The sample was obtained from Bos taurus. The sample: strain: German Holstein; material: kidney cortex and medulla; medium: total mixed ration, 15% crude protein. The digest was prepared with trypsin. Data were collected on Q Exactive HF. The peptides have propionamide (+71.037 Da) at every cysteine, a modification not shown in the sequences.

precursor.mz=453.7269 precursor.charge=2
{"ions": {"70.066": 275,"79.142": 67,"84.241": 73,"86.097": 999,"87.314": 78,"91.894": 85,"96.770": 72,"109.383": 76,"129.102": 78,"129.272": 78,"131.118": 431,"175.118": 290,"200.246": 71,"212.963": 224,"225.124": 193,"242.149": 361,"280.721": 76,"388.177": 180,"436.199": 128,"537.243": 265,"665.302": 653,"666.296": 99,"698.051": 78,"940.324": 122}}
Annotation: 175.118 [y(1) +R]; 436.199 [y(3) +SC]; 537.243 [y(4) +T]; 665.302 [y(5) +Q]; 242.149 [b(2) +LQ]; 388.177 [y(6)-H2O 2+]; 225.124 [b(2)-NH3]; 86.097 [imm. L/I]
Potential peptides:
1) LQQTSCR: fairly high
Precursor mass error: +0.4 ppm
Share of listed intensity explained: 61%
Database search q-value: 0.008
Protein: Retinoic acid receptor responder protein 2 (RARRES2, Q29RS5)
Position in protein: 72-78
Protein's organism: Bos taurus